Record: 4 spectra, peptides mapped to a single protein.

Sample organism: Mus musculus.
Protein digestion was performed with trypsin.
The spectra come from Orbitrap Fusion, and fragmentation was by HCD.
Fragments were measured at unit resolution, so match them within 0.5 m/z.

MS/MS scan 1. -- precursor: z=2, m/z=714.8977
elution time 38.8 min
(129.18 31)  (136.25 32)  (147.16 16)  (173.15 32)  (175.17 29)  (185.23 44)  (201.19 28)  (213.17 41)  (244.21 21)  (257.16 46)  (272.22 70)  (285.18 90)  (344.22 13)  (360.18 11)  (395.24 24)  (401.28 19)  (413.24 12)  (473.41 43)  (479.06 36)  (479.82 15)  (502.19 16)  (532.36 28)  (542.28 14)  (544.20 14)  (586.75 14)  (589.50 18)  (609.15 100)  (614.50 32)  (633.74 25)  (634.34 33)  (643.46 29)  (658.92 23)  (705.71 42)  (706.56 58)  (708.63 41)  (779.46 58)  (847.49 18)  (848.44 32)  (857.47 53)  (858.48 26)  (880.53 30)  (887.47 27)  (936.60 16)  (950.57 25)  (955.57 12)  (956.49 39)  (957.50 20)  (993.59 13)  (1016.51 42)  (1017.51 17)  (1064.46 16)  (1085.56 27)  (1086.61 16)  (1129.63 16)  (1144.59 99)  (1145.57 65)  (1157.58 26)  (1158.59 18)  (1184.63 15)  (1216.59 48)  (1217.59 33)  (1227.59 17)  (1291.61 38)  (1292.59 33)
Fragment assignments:
y1+ 175.17
a2+ 185.23
b2+ 213.17
y2+ 272.22
b3+ 344.22
y3+ 401.28
y8++ 479.06
y10++ 609.15
y5+ 643.46
precursor-H2O++ 705.71
y7+ 857.47
y7+ M+1 858.48
y8+ 956.49
y8+ M+1 957.50
y9+ 1085.56
y9+ M+1 1086.61
a10+ 1129.63
b10+ 1157.58
b10+ M+1 1158.59
y10+ 1216.59
y10+ M+1 1217.59
Assignment: IVMEVTLNKEPR - 0.99

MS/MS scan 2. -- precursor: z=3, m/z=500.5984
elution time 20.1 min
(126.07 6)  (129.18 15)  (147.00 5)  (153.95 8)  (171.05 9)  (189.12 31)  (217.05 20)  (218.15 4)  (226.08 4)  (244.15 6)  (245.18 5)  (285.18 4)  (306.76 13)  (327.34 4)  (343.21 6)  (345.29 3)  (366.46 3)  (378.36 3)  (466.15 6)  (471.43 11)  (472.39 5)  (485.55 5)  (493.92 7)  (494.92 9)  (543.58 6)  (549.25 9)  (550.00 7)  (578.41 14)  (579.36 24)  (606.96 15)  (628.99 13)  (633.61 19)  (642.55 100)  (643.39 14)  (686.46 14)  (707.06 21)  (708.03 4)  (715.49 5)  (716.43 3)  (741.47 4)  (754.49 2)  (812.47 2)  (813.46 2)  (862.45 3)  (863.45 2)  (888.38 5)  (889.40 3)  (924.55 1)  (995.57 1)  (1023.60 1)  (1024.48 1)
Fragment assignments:
y1-H2O+ 129.18
y1+ 147.00
a2+ 189.12
b2+ 217.05
y2-H2O+ 226.08
y2+ 244.15
y5++ 306.76
y3+ 343.21
y8++ 471.43
precursor-H2O+++ 494.92
y9++ 549.25
b10++ 579.36
y10++ 606.96
b11++ 628.99
y11-H2O++ 633.61
y11++ 642.55
y12++ 707.06
y6+ 741.47
y7+ 812.47
b8+ 888.38
b8+ M+1 889.40
Assignment: SEADREAELRVPK - 0.99

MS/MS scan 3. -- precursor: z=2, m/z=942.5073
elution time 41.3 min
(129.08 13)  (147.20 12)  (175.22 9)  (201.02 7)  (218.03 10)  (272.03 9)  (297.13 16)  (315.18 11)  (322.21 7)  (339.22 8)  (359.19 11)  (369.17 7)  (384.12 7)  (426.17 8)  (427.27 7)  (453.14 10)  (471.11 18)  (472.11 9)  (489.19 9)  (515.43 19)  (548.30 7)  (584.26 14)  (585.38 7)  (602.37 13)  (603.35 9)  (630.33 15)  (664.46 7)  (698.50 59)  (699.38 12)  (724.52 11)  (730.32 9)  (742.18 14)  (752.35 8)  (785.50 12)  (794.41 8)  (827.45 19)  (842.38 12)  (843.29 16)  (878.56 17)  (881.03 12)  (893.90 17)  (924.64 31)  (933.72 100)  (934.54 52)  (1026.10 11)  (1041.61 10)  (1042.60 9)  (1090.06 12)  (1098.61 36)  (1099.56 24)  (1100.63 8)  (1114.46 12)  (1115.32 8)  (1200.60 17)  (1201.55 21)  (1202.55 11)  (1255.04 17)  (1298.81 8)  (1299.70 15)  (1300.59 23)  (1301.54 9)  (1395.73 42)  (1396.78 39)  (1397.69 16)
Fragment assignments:
y1-H2O+ 129.08
y2+ 218.03
b3-H2O+ 297.13
b3+ 315.18
b4-H2O+ 384.12
b5-H2O+ 471.11
b5+ 489.19
y6-H2O+ 584.26
y6-H2O+ M+1 585.38
y6+ 602.37
y14++ 698.50
y7+ 730.32
y16++ 785.50
y17++ 842.38
b9+ 843.29
precursor-H2O++ 933.72
y10+ 1041.61
y11+ 1098.61
y11+ M+1 1099.56
y13+ 1298.81
y14+ 1395.73
y14+ M+1 1396.78
Assignment: EANSSPSLGTPLKSPSLAK - 0.99

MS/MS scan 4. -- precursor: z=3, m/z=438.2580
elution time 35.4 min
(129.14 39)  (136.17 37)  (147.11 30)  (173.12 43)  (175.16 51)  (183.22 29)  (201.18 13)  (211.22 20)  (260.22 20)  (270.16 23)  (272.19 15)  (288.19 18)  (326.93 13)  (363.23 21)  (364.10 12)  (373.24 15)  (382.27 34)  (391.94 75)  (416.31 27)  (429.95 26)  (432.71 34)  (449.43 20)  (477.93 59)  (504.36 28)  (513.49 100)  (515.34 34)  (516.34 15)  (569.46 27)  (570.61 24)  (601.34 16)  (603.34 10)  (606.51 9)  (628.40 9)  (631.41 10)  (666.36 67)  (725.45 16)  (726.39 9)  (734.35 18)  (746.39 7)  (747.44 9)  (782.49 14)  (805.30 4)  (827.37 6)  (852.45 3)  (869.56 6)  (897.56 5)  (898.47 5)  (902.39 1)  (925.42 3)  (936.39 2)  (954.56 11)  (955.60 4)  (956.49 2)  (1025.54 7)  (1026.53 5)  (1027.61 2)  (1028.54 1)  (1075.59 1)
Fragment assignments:
a2+ 147.11
y1+ 175.16
a3+ 260.22
b3-H2O+ 270.16
b3+ 288.19
y6++ 363.23
y7++ 391.94
y3+ 416.31
y8++ or b10++ 449.43
y9++ 477.93
y10-H2O++ 504.36
y10++ 513.49
y4+ 515.34
y4+ M+1 516.34
y5+ 628.40
y6+ 725.45
y6+ M+1 726.39
y7+ 782.49
y9+ 954.56
y9+ M+1 955.60
y10+ 1025.54
y10+ M+1 1026.53
Assignment: SSIAGDGPLVIKR - 0.99

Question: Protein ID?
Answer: PDZ domain-containing protein 2 (Pdzd2, E9Q1M1).